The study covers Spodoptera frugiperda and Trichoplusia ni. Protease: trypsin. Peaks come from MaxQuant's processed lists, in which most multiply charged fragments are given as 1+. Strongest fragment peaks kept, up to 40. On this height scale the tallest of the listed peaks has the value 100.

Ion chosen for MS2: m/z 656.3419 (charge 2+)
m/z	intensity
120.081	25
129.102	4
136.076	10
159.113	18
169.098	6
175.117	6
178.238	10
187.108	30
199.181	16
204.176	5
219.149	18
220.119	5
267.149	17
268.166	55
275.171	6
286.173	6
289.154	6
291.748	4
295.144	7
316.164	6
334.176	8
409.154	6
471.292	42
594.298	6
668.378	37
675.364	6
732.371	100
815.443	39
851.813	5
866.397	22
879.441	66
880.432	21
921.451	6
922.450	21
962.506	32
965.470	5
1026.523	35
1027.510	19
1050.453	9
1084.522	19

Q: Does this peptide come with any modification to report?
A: Yes. What should be reported: oxidation on M8.

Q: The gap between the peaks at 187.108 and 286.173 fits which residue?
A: The step is 99.065; valine (V) has residue mass 99.068 and matches it.

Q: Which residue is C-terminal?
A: Lysine [K].

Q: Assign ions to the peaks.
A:
120.081 immonium F
129.102 y1-H2O
159.113 a2
169.098 b2-H2O
187.108 b2
267.149 int FF-CO
268.166 b3-H2O
275.171 y2
286.173 b3
295.144 int FF
316.164 int SVF-H2O
334.176 int SVF
409.154 int FGGM[Oxidation]
471.292 y4
732.371 y7
815.443 y8-CH4SO
879.441 y8
962.506 y9-CH4SO

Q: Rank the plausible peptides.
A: VSVFFGGM[Oxidation]PVQK
Confidence in the match: confident